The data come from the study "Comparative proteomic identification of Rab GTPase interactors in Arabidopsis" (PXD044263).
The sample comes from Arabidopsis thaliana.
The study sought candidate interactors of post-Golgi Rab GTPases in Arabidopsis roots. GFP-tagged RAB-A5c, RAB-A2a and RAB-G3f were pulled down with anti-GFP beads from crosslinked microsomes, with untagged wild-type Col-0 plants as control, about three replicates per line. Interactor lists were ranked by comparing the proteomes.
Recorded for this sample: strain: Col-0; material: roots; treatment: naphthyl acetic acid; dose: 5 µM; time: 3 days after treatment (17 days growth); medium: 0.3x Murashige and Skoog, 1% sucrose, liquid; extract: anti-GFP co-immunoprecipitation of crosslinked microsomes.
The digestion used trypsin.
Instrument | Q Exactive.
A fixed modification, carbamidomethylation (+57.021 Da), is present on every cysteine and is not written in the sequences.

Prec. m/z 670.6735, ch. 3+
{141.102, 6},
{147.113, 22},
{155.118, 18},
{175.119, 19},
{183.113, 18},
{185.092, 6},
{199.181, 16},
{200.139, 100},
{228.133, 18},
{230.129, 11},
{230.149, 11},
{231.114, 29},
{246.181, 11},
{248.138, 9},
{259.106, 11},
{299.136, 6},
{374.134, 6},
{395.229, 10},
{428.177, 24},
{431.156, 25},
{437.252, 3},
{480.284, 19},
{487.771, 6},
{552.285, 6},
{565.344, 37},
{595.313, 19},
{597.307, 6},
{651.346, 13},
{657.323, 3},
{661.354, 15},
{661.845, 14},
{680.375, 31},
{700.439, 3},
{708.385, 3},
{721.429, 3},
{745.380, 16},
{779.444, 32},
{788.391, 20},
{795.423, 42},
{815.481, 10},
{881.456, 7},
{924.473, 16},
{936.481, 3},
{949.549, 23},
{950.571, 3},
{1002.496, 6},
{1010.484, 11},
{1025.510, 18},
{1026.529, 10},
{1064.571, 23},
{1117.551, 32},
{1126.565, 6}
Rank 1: NITKPSNETTESLDSFVK
ID confidence: firm, 99%
Alternative assignments: none in contention
Modifications: none; Bond coverage: 10 of 17; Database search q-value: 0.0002; Precursor neutral mass: 2008.999 Da; Residues the ladder does not order: N1-I2, T3-E8, S15-F16
Explained peaks:
y1	147.113
y2	246.181
y4	480.284
y5	595.313
y6	708.385
y7	795.423
y8	924.473
y9	1025.510
y10	1126.565
b2	228.133
a2	200.139
internal PSN	299.136
internal PSNE	428.177